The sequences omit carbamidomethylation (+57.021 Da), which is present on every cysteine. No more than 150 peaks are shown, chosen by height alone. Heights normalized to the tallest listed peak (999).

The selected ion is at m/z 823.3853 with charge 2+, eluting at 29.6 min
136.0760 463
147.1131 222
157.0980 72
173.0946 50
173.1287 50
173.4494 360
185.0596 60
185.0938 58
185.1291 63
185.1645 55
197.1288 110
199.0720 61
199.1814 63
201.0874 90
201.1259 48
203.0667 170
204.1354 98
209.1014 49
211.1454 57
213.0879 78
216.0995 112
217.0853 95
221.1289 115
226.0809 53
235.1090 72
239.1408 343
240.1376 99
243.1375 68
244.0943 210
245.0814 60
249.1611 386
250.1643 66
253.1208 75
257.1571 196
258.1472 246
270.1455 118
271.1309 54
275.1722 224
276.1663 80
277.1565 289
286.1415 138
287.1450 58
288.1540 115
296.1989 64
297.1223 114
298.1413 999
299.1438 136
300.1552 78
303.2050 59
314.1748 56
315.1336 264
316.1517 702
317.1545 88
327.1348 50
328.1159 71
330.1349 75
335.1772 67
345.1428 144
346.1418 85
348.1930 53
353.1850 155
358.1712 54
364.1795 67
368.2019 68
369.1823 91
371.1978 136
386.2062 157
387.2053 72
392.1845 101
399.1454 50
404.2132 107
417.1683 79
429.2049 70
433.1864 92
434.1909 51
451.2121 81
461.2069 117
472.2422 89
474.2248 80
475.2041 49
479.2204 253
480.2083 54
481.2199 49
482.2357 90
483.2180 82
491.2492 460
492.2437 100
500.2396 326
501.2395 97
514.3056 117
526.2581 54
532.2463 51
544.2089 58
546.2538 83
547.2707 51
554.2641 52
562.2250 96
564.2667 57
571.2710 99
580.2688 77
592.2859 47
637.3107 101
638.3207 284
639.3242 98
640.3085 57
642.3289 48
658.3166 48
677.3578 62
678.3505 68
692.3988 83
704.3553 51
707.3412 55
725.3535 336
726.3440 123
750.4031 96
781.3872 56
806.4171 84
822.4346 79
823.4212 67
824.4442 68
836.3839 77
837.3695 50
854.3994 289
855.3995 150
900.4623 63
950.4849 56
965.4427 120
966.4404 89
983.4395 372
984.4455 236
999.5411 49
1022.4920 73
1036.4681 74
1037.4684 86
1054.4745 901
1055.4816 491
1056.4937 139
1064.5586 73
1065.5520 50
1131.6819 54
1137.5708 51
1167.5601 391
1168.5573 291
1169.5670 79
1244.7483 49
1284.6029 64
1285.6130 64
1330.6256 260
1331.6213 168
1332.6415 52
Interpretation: DSIYLAEESFSEQK
Confidence: almost certain, 99%
Competing matches: none close
Formula: C72H108N16O28
Calculated monoisotopic mass: 1644.7519 Da
Share of listed intensity explained: 58%
Bond coverage: 12 of 13
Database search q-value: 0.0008
Source protein: arsenite-transporting ATPase (arsA, D5REL5)
Location: 264-277
Protein's organism: Fusobacterium nucleatum
Observed mass: 1644.756 Da
What each peak is: y1 (147.1131), y2 (275.1722), y3 (404.2132), y4 (491.2492), y5 (638.3207), y6 (725.3535), y7 (854.3994), y8 (983.4395), y9 (1054.4745), y10 (1167.5601), y11 (1330.6256), b2 (203.0667), b3 (316.1517), b4 (479.2204), y2-NH3 (258.1472), y3-H2O (386.2062), y4-NH3 (474.2248), y6-H2O (707.3412), y7-H2O (836.3839), y7-NH3 (837.3695), y8-H2O (965.4427), y8-H2O^2+ (483.2180), y9-H2O (1036.4681), y9-NH3 (1037.4684), b2-H2O (185.0596), b3-H2O (298.1413), b4-H2O (461.2069), a3 (288.1540), internal AE-CO (173.0946), internal SI-CO (173.1287), internal LA (185.1291), internal ES-H2O (199.0720), internal AE (201.0874), internal SI (201.1259), internal ES (217.0853), internal SF (235.1090), internal IY-CO (249.1611), internal IY (277.1565), internal LAE (314.1748), internal SEQ-H2O (327.1348), internal SEQ (345.1428), internal YLA (348.1930), imm. Y (136.0760), internal IY-CO isotope (250.1643), b3-H2O isotope (299.1438), b3 isotope (317.1545), y5 isotope (639.3242), y7 isotope (855.3995), y8-H2O isotope (966.4404), y8 isotope (984.4455), y9 isotope (1055.4816), y9 2nd isotope (1056.4937), y10 isotope (1168.5573), y10 2nd isotope (1169.5670), y11 isotope (1331.6213)

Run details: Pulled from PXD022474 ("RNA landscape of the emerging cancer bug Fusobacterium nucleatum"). The sample originates from Fusobacterium nucleatum subsp. nucleatum ATCC 23726. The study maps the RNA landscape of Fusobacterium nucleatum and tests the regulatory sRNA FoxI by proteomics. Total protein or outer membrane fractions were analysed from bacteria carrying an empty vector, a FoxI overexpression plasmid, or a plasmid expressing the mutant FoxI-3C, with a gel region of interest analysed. Conditions of this sample: strain: ATCC 23726. The enzyme used for digestion was trypsin. Data were collected with HCD fragmentation on Orbitrap Fusion.